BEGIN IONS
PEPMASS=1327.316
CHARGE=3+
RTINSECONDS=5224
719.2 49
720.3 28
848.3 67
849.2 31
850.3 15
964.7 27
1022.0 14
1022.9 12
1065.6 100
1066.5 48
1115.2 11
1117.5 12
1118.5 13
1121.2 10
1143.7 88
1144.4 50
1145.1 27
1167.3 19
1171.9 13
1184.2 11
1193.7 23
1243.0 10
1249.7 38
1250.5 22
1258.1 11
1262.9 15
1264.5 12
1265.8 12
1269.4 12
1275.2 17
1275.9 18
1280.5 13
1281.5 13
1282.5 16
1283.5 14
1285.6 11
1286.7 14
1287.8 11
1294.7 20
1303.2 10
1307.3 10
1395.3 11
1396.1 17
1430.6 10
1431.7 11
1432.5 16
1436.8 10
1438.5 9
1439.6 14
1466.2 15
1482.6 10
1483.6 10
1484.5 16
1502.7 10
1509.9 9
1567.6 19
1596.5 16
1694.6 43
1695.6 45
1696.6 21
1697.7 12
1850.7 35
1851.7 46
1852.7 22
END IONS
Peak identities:
719.2	y6
848.3	y7
1117.5	y10
1430.6	y13
1022.0	y19^2
1065.6	y20^2
1115.2	y21^2
1143.7	y22^2
1249.7	y24^2
1466.2	y28^2
1482.6	b14
1694.6	b16
1850.7	b18
1275.9	b25^2
1432.5	b28^2
1567.6	a15
720.3	y6 iso1
849.2	y7 iso1
1483.6	b14 iso1
1695.6	b16 iso1
1851.7	b18 iso1
Peptide matches: {"[+57.0215]-ALC[+57.0215]GFTEAAAQAAYLVGVSDPNSQAGQQGLVEPTQFAR": "35%"}
Observed mass: 3978.926 Da

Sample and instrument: Enzyme used for proteolysis: trypsin. How were the ions fragmented? By CID. MS2 resolution: low (0.5 m/z tolerance).